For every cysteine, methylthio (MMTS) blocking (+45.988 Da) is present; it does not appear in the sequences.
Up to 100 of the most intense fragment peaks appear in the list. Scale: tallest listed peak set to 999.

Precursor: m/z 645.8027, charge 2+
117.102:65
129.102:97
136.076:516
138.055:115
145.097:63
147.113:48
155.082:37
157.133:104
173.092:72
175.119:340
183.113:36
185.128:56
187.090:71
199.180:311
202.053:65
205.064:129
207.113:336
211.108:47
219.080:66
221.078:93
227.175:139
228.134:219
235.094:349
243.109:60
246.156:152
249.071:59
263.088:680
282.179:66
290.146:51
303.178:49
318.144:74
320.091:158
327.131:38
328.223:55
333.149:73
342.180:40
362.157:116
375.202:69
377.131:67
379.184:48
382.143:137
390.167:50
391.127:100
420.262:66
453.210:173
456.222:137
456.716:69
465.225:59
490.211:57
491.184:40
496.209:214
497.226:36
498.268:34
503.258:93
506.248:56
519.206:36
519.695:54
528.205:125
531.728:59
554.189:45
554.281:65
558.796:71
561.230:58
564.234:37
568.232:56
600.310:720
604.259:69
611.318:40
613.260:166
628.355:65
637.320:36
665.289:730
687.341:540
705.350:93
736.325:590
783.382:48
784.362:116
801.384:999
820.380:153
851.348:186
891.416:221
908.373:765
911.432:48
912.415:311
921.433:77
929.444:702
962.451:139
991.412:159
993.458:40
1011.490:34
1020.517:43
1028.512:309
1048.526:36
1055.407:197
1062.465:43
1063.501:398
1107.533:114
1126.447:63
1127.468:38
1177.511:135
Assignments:
- 175.119: y1 +R
- 246.156: y2 +A
- 375.202: y3 +E
- 503.258: y4 +Q
- 600.310: y5 +P
- 687.341: y6 +S
- 801.384: y7 +N
- 929.444: y8 +Q
- 465.225: y8^2
- 1028.512: y9 +V
- 1177.511: y10 +C
- 263.088: b2 +LC
- 362.157: b3 +V
- 490.211: b4 +Q
- 604.259: b5 +N
- 783.382: y7-H2O
- 784.362: y7-NH3
- 911.432: y8-H2O
- 912.415: y8-NH3
- 456.222: y8-H2O^2
- 456.716: y8-NH3^2
- 1011.490: y9-NH3
- 506.248: y9-NH3^2
- 235.094: a2
- 342.180: int VQN
- 377.131: int CVQ
Rank 1: LCVQNSPQEAR
P(correct): 0.99
Could also be: nothing close
Chemical formula: C51H87N17O18S2
Monoisotopic mass: 1289.5856 Da
Intensity explained: 41%
Bonds covered: 10 of 10
Order not shown by the fragments: none
Looks chimeric with: YAM(ox)GDAPDYDR/2 at m/z 645.26, with y2 290.146, b3 382.143, y3 453.210, b5 554.189, y5 665.289, y6 736.325, y7 851.348, y8 908.373, y9 1055.407, y10 1126.447

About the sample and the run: The analysed material came from Rattus norvegicus. The protease here was trypsin. Fragment spectra were generated by HCD and measured on Orbitrap Exploris 480.